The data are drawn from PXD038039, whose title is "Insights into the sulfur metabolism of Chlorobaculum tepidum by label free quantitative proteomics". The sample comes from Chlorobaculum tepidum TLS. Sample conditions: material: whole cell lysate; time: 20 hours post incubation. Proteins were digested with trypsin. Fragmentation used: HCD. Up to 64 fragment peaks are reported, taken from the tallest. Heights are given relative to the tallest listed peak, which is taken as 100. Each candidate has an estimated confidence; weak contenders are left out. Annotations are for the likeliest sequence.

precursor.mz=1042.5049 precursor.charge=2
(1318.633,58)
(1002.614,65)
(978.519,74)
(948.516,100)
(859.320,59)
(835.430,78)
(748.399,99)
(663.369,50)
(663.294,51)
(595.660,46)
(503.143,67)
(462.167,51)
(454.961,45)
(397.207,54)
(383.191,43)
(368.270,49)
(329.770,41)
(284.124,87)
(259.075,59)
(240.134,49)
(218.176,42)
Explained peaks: y6 = 748.40, y7 = 835.43, y8 = 948.52, b2-NH3 = 259.08, b4-NH3 = 503.14, b7-NH3 = 859.32
Ranking:
1) QM(ox)EDINEFILSPEVTFR (low)